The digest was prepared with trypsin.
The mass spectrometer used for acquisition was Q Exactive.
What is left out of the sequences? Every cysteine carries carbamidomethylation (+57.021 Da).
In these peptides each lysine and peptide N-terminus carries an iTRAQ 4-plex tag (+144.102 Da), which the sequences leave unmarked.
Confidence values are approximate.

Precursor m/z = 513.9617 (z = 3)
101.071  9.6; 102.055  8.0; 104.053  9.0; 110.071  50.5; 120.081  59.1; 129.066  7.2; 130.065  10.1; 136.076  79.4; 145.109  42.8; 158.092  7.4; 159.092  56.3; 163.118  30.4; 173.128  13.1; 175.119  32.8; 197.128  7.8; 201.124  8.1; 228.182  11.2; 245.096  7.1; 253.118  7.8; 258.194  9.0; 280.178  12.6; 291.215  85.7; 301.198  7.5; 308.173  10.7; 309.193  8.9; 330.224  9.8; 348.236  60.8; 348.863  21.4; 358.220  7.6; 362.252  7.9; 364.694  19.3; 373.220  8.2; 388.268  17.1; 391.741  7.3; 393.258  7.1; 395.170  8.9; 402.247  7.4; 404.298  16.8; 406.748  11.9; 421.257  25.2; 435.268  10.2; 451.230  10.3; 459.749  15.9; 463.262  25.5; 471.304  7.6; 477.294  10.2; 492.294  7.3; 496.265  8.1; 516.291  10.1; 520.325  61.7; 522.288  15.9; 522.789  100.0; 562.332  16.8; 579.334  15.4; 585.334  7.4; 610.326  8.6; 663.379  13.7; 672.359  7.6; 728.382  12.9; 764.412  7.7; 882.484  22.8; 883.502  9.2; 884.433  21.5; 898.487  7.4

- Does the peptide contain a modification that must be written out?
  Yes, this peptide carries oxidation on M5.

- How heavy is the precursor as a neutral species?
  In daltons, 1538.863, from (m/z − 1.00728) × 3.

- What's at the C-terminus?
  K, lysine.

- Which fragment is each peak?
  y1 291.22; y2 348.24; y3 463.26; y4 562.33; y5 663.38; b1 308.17; b2 421.26; b3 520.33; b5 764.41; y2-H2O 330.22; a1 280.18; a2 393.26; immonium M 104.05; immonium Y 136.08; intact tag 145.11

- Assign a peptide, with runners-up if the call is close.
  YIVPM(+15.99)ITVDGK - confident, 99%

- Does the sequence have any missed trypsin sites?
  There are none.

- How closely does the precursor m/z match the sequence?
  Error +0.7 ppm vs. calculated m/z 513.9613.

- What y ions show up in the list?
  y1, y2, y3, y4 and y5.

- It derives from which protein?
  Aldo-keto reductase family 1 member A1 (Akr1a1, Q9JII6), residues 298 to 308.